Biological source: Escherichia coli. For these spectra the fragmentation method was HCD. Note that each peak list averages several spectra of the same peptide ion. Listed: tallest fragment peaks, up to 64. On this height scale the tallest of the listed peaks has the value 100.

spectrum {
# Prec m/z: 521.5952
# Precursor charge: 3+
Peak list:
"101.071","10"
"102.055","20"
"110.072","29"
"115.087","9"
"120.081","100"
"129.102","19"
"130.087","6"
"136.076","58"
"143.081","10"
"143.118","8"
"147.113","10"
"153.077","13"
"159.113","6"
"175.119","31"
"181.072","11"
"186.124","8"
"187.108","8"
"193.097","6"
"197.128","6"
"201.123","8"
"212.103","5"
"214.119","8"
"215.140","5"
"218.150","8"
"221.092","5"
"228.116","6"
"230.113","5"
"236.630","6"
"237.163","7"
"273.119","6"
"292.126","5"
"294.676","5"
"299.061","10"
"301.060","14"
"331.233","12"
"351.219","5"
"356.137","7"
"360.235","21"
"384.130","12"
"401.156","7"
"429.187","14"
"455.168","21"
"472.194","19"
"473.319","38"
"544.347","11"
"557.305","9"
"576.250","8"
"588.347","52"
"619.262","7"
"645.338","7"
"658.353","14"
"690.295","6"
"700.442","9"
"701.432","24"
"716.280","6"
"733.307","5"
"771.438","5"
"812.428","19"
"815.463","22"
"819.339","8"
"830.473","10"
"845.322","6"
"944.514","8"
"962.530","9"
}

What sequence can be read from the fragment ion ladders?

The precursor at m/z 521.5952, charge 3+, has a neutral mass of 1561.764 Da.

y ladder, read from the C-terminal end, beginning with water plus a proton (19.018):
y1 175.119: +156.101 = R
y3 360.235: +185.116 = maybe G + K; order not shown
y4 473.319: +113.084 = L/I
y5 588.347: +115.028 = D
y6 701.432: +113.085 = L/I
y7 830.473: +129.041 = E
y8 944.514: +114.041 = N
Difference between MH+ and the last y ion: 618.26 = an unresolved gap

b ions: N-terminus first, starting mass one proton (1.007):
b1 181.072: +180.065 = H with the terminal +43.01
b3 401.156: +220.084 = maybe G + Y; order not shown
b4 472.194: +71.038 = A
b5 619.262: +147.068 = F
b6 733.307: +114.045 = N

Sequence with mass gaps: [Carbamyl]-H(220.084 Da)AFNELDL(185.116 Da)R. I and L are not distinguished.

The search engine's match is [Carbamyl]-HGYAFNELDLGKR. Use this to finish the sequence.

- GY: calculated 220.085, observed 220.084
- GK: calculated 185.116, observed 185.116
Peptide mass: 1561.764 Da (calculated).

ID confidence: 0.99
Fragment annotation: 175.119 is y1, 360.235 is y3, 473.319 is y4, 237.163 is y4(2+), 588.347 is y5, 294.676 is y5(2+), 701.432 is y6, 351.219 is y6(2+), 830.473 is y7, 944.514 is y8, 181.072 is b1, 401.156 is b3, 472.194 is b4, 619.262 is b5, 733.307 is b6, 716.280 is b6-NH3, 845.322 is b7-NH3, 153.077 is a1, 186.124 is int(GK), 193.097 is int(GY-CO), 221.092 is int(GY), 292.126 is int(GYA), 102.055 is imm. E, 110.072 is imm. H, 120.081 is imm. F, 136.076 is imm. Y